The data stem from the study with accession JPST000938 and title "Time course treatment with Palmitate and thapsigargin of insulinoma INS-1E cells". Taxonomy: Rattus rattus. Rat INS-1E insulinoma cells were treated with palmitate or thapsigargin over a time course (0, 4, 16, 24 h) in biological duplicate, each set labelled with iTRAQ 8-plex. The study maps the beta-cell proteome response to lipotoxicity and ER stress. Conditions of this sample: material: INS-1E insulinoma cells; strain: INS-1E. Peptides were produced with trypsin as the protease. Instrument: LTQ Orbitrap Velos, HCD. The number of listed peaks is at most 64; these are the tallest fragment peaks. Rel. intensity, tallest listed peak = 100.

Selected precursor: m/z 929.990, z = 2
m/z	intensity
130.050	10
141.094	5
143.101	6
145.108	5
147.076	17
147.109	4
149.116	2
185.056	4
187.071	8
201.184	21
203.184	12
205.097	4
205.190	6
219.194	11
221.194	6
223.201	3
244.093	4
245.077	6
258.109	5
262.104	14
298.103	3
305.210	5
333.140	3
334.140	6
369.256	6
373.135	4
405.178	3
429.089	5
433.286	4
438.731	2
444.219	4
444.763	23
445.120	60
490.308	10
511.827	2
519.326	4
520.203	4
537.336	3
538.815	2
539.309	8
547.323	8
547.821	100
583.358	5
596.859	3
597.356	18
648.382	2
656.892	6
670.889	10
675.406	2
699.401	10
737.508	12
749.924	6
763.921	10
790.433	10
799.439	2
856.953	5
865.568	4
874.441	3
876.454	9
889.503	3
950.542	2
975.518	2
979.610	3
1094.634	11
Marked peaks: {"597.356": "b5^2", "147.076": "y1", "262.104": "y2", "737.508": "b1", "1094.634": "b4", "670.889": "b6^2", "130.050": "y1-NH3", "763.921": "b8^2", "790.433": "b9-H2O^2", "699.401": "b7^2", "245.077": "y2-NH3", "334.140": "int(FGE)", "305.210": "tag ion", "258.109": "int(GEA)", "856.953": "b10^2", "373.135": "int(GEAD)", "244.093": "y2-H2O", "865.568": "b2", "405.178": "int(FGEA)", "333.140": "y3", "979.610": "b3", "799.439": "b9^2"}
Peptide call: [iTRAQ8plex]-K[iTRAQ8plex]QNDVFGEADQ 99%
Modifications: an iTRAQ 8-plex tag on the N-terminus and an iTRAQ 8-plex tag on K1
Theoretical neutral mass: 1857.9682 Da
Share of listed intensity explained: 30%
Backbone bonds with an ion: 10 of 10
Protein: Rab GDP dissociation inhibitor alpha (Gdi1, P50398)